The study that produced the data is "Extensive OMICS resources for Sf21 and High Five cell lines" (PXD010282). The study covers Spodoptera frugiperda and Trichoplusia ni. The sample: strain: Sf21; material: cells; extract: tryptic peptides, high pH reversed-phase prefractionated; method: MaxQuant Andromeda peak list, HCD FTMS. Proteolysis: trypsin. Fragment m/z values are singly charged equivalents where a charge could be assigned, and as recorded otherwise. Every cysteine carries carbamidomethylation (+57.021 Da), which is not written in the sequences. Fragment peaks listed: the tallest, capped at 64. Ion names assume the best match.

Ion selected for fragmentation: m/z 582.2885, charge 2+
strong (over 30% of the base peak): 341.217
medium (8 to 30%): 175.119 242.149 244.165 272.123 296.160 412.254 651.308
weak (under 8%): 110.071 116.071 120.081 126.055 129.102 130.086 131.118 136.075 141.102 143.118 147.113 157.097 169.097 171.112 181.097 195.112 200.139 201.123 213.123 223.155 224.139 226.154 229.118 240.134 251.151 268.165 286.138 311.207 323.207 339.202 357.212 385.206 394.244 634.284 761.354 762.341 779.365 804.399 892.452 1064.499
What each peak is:
y1 +R: 175.119
y5: 651.308
y6 +Q: 779.365
y7 +L: 892.452
y9 +GD: 1064.499
b2 +VG: 157.097
b3 +D: 272.123
b4 +L: 385.206
y5-NH3: 634.284
y6-H2O: 761.354
y6-NH3: 762.341
a2: 129.102
a4: 357.212
GDL internal: 286.138
LQP internal: 339.202
immonium Y: 136.075
Proposed peptides:
- VGDLQPTYDR (99%)
Monoisotopic mass: 1162.5619 Da
Mass error: +0.5 ppm
Bond coverage: 6 of 9
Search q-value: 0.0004